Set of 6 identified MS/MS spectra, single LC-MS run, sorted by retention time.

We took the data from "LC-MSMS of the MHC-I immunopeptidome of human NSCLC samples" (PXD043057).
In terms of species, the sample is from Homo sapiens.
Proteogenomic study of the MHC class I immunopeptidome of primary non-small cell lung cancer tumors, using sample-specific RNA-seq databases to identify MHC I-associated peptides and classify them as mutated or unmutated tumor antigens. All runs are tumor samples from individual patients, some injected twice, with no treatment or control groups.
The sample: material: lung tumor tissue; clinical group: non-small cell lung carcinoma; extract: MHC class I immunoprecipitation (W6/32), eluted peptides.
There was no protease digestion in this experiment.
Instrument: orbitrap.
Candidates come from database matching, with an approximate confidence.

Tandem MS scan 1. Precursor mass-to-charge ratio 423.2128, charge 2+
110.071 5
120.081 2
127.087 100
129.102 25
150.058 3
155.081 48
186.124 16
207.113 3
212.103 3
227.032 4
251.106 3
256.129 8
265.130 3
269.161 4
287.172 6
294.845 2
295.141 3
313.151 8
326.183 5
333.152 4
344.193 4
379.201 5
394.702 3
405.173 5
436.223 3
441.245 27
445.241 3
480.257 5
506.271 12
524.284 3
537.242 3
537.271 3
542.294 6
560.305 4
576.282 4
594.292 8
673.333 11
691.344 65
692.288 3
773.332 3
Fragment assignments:
127.087 a2
150.058 y1
155.081 b2
186.124 int(GK)
251.106 y2
256.129 int(PGT)
269.161 int(TGK-H2O)
287.172 int(TGK)
313.151 int(PGTG)
344.193 int(GTGK)
379.201 y3
394.702 y8(2+)
436.223 y4
441.245 int(PGTGK)
537.271 y5
542.294 int(PGTGKT)
576.282 y6-H2O
594.292 y6
673.333 y7-H2O
691.344 y7
What it could be:
- GPPGTGKTM, confident

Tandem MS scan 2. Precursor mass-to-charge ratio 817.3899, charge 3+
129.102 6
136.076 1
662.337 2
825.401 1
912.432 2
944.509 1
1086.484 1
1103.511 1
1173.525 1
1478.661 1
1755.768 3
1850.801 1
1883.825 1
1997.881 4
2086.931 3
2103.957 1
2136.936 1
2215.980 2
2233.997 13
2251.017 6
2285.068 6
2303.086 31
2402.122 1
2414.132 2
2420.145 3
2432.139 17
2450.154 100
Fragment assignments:
136.076 Imm-Y
662.337 y6-NH3
825.401 y7-NH3
912.432 y8-NH3
1086.484 y10-NH3
1103.511 y10
1173.525 y11-NH3
1478.661 y15
1755.768 y18
1883.825 y19
1997.881 y20
2136.936 y21-NH3
2233.997 y22-NH3
2251.017 y22
2285.068 b23
2450.154 p
What it could be:
- AKPRNQGGYGGSSSSSSYGSGRRF, fairly confident

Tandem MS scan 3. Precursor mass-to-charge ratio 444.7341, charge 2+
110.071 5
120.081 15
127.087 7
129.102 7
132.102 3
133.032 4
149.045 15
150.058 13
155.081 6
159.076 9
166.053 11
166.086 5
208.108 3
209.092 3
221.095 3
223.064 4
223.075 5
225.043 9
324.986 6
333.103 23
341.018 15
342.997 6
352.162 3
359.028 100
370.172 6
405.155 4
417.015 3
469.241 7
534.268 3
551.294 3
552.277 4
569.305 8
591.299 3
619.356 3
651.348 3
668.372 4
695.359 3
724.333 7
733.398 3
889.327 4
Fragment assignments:
150.058 y1
221.095 y2
551.294 b6-H2O
552.277 b6-NH3
569.305 b6
651.348 b7-NH3
668.372 b7
What it could be:
- KAPGTNVAM, fairly confident

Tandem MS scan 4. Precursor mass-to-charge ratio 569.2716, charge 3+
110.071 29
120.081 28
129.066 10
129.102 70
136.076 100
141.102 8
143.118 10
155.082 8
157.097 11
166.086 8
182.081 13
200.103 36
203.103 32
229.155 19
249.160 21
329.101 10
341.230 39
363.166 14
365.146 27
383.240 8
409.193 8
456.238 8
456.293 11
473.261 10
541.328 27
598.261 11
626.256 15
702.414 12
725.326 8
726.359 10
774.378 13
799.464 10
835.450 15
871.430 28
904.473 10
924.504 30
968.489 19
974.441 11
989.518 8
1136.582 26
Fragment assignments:
110.071 Imm-H
120.081 Imm-F
129.102 y1-H2O
136.076 Imm-Y
200.103 b2
229.155 y2-NH3
363.166 b3
383.240 y3
626.256 int(PFEDH)
725.326 int(PFEDHV)
774.378 y6
871.430 y7
974.441 y8
What it could be:
- AQYLQQCPFEDHVK, fairly confident

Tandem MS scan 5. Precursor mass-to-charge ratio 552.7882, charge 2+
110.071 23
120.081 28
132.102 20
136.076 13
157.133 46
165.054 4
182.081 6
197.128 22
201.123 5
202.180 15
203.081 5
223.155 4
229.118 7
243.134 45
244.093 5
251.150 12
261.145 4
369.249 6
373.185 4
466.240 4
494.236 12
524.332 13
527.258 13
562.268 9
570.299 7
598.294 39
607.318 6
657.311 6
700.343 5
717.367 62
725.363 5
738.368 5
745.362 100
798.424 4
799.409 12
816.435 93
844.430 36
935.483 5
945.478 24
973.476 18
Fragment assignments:
120.081 Imm-F
132.102 y1
201.123 int(VE-CO)
229.118 int(VE)
243.134 y2-H2O
261.145 y2
373.185 b7(2+)
527.258 b5
570.299 a6
598.294 b6
717.367 a7
745.362 b7
816.435 a8
844.430 b8
945.478 a9
973.476 b9
What it could be:
- RPSGEAFVEL, confident

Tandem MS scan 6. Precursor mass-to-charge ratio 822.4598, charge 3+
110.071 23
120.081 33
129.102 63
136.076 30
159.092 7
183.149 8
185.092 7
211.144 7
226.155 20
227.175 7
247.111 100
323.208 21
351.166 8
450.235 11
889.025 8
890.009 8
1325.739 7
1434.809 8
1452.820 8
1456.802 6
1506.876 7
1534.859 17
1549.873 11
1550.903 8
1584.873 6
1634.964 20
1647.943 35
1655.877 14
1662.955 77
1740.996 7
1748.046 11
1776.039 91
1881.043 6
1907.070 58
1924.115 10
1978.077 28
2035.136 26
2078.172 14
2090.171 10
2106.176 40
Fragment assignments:
183.149 int(PL-CO)
211.144 int(PL)
226.155 b2
227.175 int(LL)
247.111 y2
323.208 b3
1434.809 b13-H2O
1452.820 b13
1549.873 b14
1634.964 a15
1662.955 b15
1748.046 a16
1776.039 b16
1907.070 b17
2035.136 b18
2078.172 a19
2106.176 b19
What it could be:
- KPPKPVSKMRMATPLLMQALPM, fairly confident